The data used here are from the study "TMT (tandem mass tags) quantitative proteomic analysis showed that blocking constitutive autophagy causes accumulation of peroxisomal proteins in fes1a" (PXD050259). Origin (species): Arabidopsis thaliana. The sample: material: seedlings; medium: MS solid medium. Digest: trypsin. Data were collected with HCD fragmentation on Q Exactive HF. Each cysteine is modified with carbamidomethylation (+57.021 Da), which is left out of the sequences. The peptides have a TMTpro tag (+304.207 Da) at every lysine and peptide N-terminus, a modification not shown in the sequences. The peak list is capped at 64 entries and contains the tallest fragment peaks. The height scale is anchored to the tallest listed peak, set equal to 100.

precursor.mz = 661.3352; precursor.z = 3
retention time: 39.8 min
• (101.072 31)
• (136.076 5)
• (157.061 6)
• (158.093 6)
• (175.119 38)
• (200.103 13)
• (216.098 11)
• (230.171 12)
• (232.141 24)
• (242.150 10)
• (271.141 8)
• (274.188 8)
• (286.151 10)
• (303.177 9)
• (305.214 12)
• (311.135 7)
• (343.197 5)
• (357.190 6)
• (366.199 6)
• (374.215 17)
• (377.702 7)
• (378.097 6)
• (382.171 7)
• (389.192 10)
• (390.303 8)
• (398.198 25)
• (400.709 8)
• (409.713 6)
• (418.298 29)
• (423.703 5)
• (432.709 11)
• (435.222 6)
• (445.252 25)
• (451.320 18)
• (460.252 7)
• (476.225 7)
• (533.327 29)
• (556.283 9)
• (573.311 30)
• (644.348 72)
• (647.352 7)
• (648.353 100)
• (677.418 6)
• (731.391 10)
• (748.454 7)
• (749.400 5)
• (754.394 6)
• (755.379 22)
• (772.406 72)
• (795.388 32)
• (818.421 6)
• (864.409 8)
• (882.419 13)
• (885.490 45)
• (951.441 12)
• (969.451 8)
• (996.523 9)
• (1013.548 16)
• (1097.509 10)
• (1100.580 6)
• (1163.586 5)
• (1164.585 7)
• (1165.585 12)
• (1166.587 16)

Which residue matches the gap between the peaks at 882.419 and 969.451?
The spacing of 87.032 matches serine (S), whose residue mass is 87.032.

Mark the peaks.
175.119,y1
303.177,y2
374.215,y3
445.252,y4
573.311,y5
644.348,y6
772.406,y7
885.490,y8
1013.548,y9
1100.580,y10
418.298,b1
533.327,b2
648.353,b3
795.388,b4
882.419,b5
969.451,b6
1097.509,b7
158.093,y1-17
286.151,y2-17
357.190,y3-17
556.283,y5-17
755.379,y7-17
996.523,y9-17
731.391,b4-64
818.421,b5-64
864.409,b5-18
951.441,b6-18
390.303,a1
200.103,internal QA
216.098,internal SQ
242.150,internal QL
271.141,internal AQA
378.097,internal DDM(+15.99)
101.072,immonium Q
305.214,cleaved tag

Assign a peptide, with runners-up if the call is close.
IDDM(+15.99)SSQLQAQAAQR (confidence 0.99)

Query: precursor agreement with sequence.
Calculation gives m/z 661.3359, hence an error of -1.1 ppm.

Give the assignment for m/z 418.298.
The signal at m/z 418.298 corresponds to b1, namely the first residue (I), charge 1+.